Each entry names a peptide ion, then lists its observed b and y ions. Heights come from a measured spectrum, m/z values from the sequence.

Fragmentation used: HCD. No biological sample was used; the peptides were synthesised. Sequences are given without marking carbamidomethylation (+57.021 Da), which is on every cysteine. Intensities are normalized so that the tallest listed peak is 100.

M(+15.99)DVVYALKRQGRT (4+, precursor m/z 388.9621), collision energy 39
120.066 [6] "y1"
263.070 [21] "b2"
286.847 [2] "y7+++"
309.178 [11] "y5++"
310.526 [4] "y8+++"
333.188 [7] "y3"
362.138 [27] "b3"
364.881 [4] "y9+++"
373.225 [47] "y6++"
429.767 [66] "y7++"
461.247 [18] "y4"
465.286 [100] "y8++"
546.817 [70] "y9++"
596.352 [17] "y10++"

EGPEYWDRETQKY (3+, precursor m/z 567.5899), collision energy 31
182.081 [15] "y1"
187.071 [5] "b2"
270.145 [5] "y4++"
284.124 [4] "b3"
310.176 [19] "y2"
412.717 [14] "y6++"
470.230 [17] "y7++"
539.282 [3] "y4"
563.270 [100] "y8++"
644.801 [73] "y9++"
668.325 [3] "y5"
709.323 [22] "y10++"
757.849 [14] "y11++"
786.360 [7] "y12++"
939.453 [3] "y7"

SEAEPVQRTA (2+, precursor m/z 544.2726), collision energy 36
217.082 [51] "b2"
288.119 [24] "b3"
336.195 [15] "y6++"
347.204 [5] "y3"
417.162 [3] "b4"
475.262 [12] "y4"
574.331 [8] "y5"
671.383 [100] "y6"
800.426 [10] "y7"
871.463 [21] "y8"

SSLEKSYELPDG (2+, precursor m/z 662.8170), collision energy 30
175.071 [2] "b2"
191.066 [2] "y2"
288.119 [100] "y3"
401.203 [7] "y4"
417.198 [4] "b4"
545.293 [5] "b5"
795.388 [1] "b7"
908.436 [2] "y8"
924.431 [12] "b8"
1037.515 [25] "b9"
1150.563 [2] "y10"

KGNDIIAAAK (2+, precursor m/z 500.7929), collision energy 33
147.113 [100] "y1"
186.124 [10] "b2"
218.150 [75] "y2"
289.187 [46] "y3"
300.167 [8] "b3"
321.184 [7] "b6++"
356.703 [15] "b7++"
360.224 [62] "y4"
392.222 [3] "b8++"
415.194 [28] "b4"
473.308 [38] "y5"
528.278 [41] "b5"
586.392 [26] "y6"
641.362 [38] "b6"
701.419 [16] "y7"
712.399 [51] "b7"
783.436 [49] "b8"
815.462 [21] "y8"
854.473 [23] "b9"
872.484 [98] "y9"

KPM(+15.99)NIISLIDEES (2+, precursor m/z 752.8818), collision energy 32
106.050 [14] "y1"
226.155 [8] "b2"
235.092 [21] "y2"
357.204 [4] "b6++"
400.720 [12] "b7++"
457.262 [16] "b8++"
479.162 [7] "y4"
513.804 [10] "b9++"
571.318 [11] "b10++"
600.317 [20] "b5"
713.401 [60] "b6"
800.433 [59] "b7"
913.518 [100] "b8"
1026.602 [44] "b9"
1141.629 [29] "b10"
1270.671 [14] "b11"

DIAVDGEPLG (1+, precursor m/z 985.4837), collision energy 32
189.123 [14] "y2"
229.118 [41] "b2"
286.176 [100] "y3"
300.155 [82] "b3"
399.224 [8] "b4"
415.219 [2] "y4"
571.272 [2] "b6"
587.267 [5] "y6"
686.336 [7] "y7"
700.315 [2] "b7"
797.368 [1] "b8"

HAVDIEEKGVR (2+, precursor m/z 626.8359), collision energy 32
175.119 [8] "y1"
209.103 [100] "b2"
308.172 [14] "b3"
331.209 [5] "y3"
423.199 [13] "b4"
459.304 [12] "y4"
473.254 [2] "y8++"
522.788 [2] "y9++"
536.283 [5] "b5"
558.306 [9] "y10++"
588.346 [9] "y5"
665.325 [3] "b6"
717.389 [14] "y6"
794.368 [4] "b7"
830.473 [23] "y7"
922.463 [1] "b8"
945.500 [38] "y8"
1044.568 [80] "y9"
1115.605 [39] "y10"

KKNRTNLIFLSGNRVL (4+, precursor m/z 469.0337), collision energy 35
129.102 [10] "b2++"
132.102 [6] "y1"
323.188 [2] "y6++"
371.720 [3] "b6++"
387.271 [3] "y3"
428.262 [33] "b7++"
484.804 [58] "b8++"
501.314 [13] "y4"
527.341 [1] "b4"
548.322 [1] "b14+++"
558.336 [100] "y5"
614.880 [7] "b10++"
645.368 [64] "y6"
742.432 [2] "b6"
758.452 [6] "y7"
855.516 [4] "b7"
905.520 [1] "y8"
968.600 [3] "b8"
1115.668 [1] "b9"

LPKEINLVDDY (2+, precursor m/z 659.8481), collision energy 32
182.081 [100] "y1"
211.144 [9] "b2"
297.108 [62] "y2"
339.239 [7] "b3"
348.208 [7] "b6++"
404.750 [16] "b7++"
412.135 [17] "y3"
454.284 [4] "b8++"
468.282 [20] "b4"
511.203 [6] "y4"
511.798 [10] "b9++"
569.311 [14] "b10++"
581.366 [18] "b5"
603.306 [7] "y10++"
624.288 [1] "y5"
695.409 [44] "b6"
738.330 [1] "y6"
808.493 [58] "b7"
907.561 [36] "b8"
1022.588 [18] "b9"
1108.552 [4] "y9"
1137.615 [15] "b10"
1205.605 [6] "y10"

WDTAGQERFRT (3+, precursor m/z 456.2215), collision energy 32
120.066 [2] "y1"
290.172 [4] "y4++"
302.114 [3] "b2"
423.235 [3] "y3"
447.233 [16] "y7++"
482.752 [53] "y8++"
533.275 [79] "y9++"
590.789 [100] "y10++"

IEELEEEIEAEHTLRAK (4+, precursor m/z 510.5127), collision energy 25
243.134 [23] "b2"
352.193 [2] "y9+++"
363.224 [3] "y6++"
372.177 [30] "b3"
389.888 [14] "y10+++"
427.746 [5] "y7++"
432.902 [1] "y11+++"
463.264 [29] "y8++"
475.916 [1] "y12+++"
485.261 [18] "b4"
487.335 [1] "y4"
527.786 [100] "y9++"
556.625 [2] "y14+++"
584.328 [82] "y10++"
588.383 [3] "y5"
614.303 [15] "b5"
648.849 [44] "y11++"
713.370 [26] "y12++"
725.442 [2] "y6"
743.346 [13] "b6"
777.892 [7] "y13++"
834.434 [2] "y14++"
872.388 [13] "b7"

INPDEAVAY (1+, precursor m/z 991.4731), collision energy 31
182.081 [8] "y1"
228.134 [87] "b2"
253.118 [13] "y2"
325.187 [8] "b3"
440.214 [6] "b4"
569.257 [32] "b5"
640.294 [100] "b6"
739.362 [33] "b7"
764.346 [33] "y7"

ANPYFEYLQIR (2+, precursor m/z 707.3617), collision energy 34
175.119 [11] "y1"
186.087 [18] "b2"
283.140 [9] "b3"
288.203 [6] "y2"
416.262 [10] "y3"
446.203 [1] "b4"
529.346 [14] "y4"
614.822 [9] "y9++"
692.409 [36] "y5"
821.452 [45] "y6"
968.520 [100] "y7"
1131.583 [41] "y8"
1228.636 [32] "y9"